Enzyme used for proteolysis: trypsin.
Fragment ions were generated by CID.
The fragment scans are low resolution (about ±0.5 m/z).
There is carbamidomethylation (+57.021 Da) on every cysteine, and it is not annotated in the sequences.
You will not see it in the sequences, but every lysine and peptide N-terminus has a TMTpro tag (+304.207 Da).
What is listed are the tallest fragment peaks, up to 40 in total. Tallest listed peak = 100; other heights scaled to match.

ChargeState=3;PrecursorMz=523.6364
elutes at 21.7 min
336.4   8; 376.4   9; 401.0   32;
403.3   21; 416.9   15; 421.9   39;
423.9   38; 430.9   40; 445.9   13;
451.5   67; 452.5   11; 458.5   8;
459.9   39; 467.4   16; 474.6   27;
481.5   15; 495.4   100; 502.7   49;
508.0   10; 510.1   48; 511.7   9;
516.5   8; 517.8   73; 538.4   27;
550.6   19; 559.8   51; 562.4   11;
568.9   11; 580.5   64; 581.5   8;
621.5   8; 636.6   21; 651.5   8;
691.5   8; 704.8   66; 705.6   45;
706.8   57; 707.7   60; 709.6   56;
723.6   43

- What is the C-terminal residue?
  Lysine (K).

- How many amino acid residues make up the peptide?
  It has 8 residues.

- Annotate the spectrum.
  451.5 = y1; 580.5 = y2; 709.6 = y3; 423.9 = y4^2+; 467.4 = y5^2+; 376.4 = b1; 636.6 = b3; 723.6 = b4; 430.9 = b5^2+; 559.8 = b7^2+; 562.4 = y2-H2O; 691.5 = y3-H2O; 458.5 = y5-H2O^2+; 495.4 = a2 or b6^2+; 517.8 = prec-H2O^3+; 452.5 = y1 isotope; 581.5 = y2 isotope

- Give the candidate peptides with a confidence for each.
  * AFISHEEK (99%)

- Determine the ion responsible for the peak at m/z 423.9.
  The peak at m/z 423.9 belongs to y4^2+, i.e. the last 4 residues (HEEK), charge 2+.

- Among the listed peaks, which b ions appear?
  b1, b3, b4, b5 and b7.

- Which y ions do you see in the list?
  y1, y2, y3, y4 and y5.

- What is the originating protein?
  Kinesin-like protein KIF20B (KIF20B, Q96Q89), residues 566 to 573.